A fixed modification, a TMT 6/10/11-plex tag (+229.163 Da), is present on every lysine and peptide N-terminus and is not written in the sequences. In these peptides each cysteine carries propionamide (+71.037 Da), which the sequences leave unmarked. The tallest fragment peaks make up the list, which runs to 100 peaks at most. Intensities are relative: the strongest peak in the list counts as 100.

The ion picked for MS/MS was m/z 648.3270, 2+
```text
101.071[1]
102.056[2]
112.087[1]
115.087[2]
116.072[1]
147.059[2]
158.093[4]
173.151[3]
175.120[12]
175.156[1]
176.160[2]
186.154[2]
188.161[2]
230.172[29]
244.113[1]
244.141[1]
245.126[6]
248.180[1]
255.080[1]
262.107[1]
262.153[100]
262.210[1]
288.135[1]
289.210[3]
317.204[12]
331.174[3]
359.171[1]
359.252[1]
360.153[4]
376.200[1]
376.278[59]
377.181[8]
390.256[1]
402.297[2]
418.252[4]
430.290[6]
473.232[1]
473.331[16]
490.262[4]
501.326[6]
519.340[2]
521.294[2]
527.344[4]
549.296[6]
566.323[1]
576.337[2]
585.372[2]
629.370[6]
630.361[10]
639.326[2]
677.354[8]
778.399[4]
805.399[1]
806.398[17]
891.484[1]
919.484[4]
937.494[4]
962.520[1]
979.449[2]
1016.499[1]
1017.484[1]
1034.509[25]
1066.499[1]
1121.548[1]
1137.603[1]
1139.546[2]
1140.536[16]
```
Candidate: STMQELN(deam)SR
Estimated probability: 99%
Modified residues: deamidation on N7 | Molecular formula: C49[13C]4H91N14[15N]O20S | Explained intensity: 61% | Cleavages seen: 8 of 8 | Taxon: Homo sapiens
Identified fragments: {"y1": 175.120, "y2": 262.153, "y3": 377.181, "y4": 490.262, "y8": 979.449, "b1": 317.204, "b2": 418.252, "b3": 549.296, "b4": 677.354, "b5": 806.398, "b6": 919.484, "b7": 1034.509, "b8": 1121.548, "y1-NH3": 158.093, "y2-H2O": 244.141, "y2-NH3": 245.126, "y3-H2O": 359.171, "y3-NH3": 360.153, "b7-H2O": 1016.499, "b7-NH3": 1017.484, "a1": 289.210, "a2": 390.256, "a3": 521.294, "a5": 778.399, "a6": 891.484, "precursor-H2O^2+": 639.326, "imm. Q": 101.071, "imm. E": 102.056, "imm. R-NH3": 112.087, "intact tag": 230.172}

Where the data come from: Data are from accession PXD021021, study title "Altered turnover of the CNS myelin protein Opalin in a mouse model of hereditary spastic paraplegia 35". Material from Mus musculus was analysed. The study asks how loss of fatty acid 2-hydroxylase (FA2H), the cause of spastic paraplegia 35, changes the protein make-up of central nervous system myelin. Brain myelin from wild-type and FA2H knockout mice aged 6, 13 and 17 months was compared by TMT-labelled quantitative proteomics. Sample conditions: material: brain myelin; mixed conditions: wild type and FA2H knockout at 6, 13 and 17 months. The proteins underwent trypsin digestion. Data were collected on LTQ Orbitrap Velos. Fragment peaks have been charge-reduced to 1+ wherever their charge could be determined.